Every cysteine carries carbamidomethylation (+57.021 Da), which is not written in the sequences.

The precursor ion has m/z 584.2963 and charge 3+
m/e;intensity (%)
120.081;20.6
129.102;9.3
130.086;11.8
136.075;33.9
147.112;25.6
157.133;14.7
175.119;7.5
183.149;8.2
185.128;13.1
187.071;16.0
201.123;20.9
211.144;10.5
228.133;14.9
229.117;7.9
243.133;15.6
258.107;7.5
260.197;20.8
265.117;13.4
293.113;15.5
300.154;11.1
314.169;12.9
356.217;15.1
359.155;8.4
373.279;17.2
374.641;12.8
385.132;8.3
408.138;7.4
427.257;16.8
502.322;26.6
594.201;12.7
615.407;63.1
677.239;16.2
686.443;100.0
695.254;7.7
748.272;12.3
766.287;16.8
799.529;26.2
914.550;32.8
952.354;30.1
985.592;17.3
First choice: YEDGETAADLALELLK
Certainty: firm
Other contenders: none
Chemical formula: C77H123N17O29
Theoretical neutral mass: 1749.8673 Da
Matched intensity: 89%
Cleavages seen: 13 of 15
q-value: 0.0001
Taxon: Marchantia polymorpha
Peak identities: 686.443 is y6, 615.407 is y5, 136.075 is Imm-Y, 914.550 is y8, 952.354 is b9, 502.322 is y4, 799.529 is y7, 147.112 is y1, 201.123 is internal-DL-CO, 260.197 is y2, 985.592 is y9, 373.279 is y3, 427.257 is internal-LALE, 766.287 is b7, 677.239 is b6-H2O, 187.071 is internal-GE, 243.133 is internal-LE, 293.113 is b2, 356.217 is internal-LEL, 157.133 is internal-LA-CO, 265.117 is a2, 185.128 is internal-LA, 314.169 is internal-ALE, 594.201 is b5, 748.272 is b7-H2O, 130.086 is y1-NH3, 300.154 is internal-ADL, 129.102 is y1-H2O, 359.155 is internal-GETA, 229.117 is internal-DL, 695.254 is b6, 258.107 is internal-AAD, 408.138 is b3

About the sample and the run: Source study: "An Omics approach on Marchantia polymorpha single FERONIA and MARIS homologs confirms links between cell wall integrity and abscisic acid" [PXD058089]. The sample was sourced from Marchantia polymorpha. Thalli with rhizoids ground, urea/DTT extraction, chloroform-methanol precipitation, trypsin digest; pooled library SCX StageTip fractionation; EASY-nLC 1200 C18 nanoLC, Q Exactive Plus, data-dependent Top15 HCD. Sample details: run type: fraction series; material: thallus with rhizoids; pooled conditions: Tak-1, Tak-2, Mpfer-1, Mpmri-1; extract: strong cation exchange fractionation; fraction: SCX fraction 7. Proteolysis was carried out with trypsin. The spectra come from Q Exactive Plus, and fragmentation was by HCD.